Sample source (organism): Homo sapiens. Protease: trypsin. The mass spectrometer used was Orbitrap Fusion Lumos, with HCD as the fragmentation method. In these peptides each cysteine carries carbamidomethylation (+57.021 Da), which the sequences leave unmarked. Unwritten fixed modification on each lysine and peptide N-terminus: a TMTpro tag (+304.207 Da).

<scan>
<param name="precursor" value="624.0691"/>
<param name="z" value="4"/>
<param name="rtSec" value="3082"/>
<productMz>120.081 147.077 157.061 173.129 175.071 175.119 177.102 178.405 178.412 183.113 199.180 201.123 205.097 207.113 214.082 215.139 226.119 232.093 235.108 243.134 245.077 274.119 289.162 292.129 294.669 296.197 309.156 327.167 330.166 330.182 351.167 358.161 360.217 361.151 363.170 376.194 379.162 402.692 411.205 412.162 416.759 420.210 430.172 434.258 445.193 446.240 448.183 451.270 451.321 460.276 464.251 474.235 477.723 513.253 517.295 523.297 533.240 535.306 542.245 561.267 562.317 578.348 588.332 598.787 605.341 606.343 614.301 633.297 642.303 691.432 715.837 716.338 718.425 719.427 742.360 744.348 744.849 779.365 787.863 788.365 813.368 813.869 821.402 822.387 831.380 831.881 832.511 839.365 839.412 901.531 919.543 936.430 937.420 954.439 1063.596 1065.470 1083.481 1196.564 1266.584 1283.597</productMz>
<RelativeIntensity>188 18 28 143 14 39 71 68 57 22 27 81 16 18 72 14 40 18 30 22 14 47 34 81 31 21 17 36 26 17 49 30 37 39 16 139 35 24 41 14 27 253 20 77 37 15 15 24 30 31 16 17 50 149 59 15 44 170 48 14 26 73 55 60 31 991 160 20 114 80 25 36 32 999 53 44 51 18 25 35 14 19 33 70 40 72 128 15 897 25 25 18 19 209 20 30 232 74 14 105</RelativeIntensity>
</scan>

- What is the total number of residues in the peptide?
  Its length is 20 residues.

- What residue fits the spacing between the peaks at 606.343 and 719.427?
  For a gap of 113.084, the match is leucine or isoleucine (L/I), with residue mass 113.084.

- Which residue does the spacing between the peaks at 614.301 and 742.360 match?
  The distance between the peaks is 128.059, which fits the residue mass of glutamine (Q), 128.059.

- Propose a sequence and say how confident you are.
  1. ETALLSSGFSLEDPQTHSNR (99%)

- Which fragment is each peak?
  b4 719.43, b3 606.34, y7 839.41, y7++ 420.21, y9 1083.48, y8 954.44, F immonium 120.08, b2 535.31, y5 614.30, y4 513.25, internal-LS-CO 173.13, y3 376.19, b5 832.51, y11++ 642.30, y11 1283.60, internal-LS 201.12, internal-SGF 292.13, a4 691.43, b1 434.26, y10 1196.56, a3 578.35, internal-SSG-H2O 214.08, y15++ 13C 831.88, internal-GF-CO 177.10, y7-NH3 822.39, y10++ 598.79, b2-H2O 517.30, b3-H2O 588.33, y6 742.36, y13++ 13C 744.85, y8++ 477.72, y9++ 542.25, internal-SGF-H2O 274.12, y13++ 744.35, y9-H2O++ 533.24, y7-H2O++ 411.21, internal-PQ 226.12, y15++ 831.38, y1 175.12, internal-SLED 445.19, internal-PQT 327.17, y12++ 13C 716.34, y14++ 13C 788.37, internal-SSGF 379.16, y2 289.16, y7-H2O 821.40, internal-LED 358.16, internal-FS 235.11, y9-H2O 1065.47, internal-SS-H2O 157.06, internal-SLE 330.17, y14++ 787.86, y12++ 715.84, b6-H2O 901.53, b6 919.54, internal-LE 243.13, internal-LS-H2O 183.11, b8 1063.60, y11-H2O++ 633.30, y8-NH3 937.42, internal-SS-CO 147.08, y8-H2O 936.43, internal-FS-CO 207.11, internal-SSG 232.09, internal-PQT-H2O 309.16, internal-GF 205.10, y6-NH3++ 363.17, internal-ED 245.08, internal-SS 175.07, internal-LE-CO 215.14

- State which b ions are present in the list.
  b1, b2, b3, b4, b5, b6 and b8.

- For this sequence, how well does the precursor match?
  theoretical_mz=624.0690; error=+0.2 ppm.

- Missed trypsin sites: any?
  No, none.

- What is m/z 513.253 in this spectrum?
  The ion at m/z 513.253 is y4, corresponding to the last 4 residues (HSNR), charge 1+.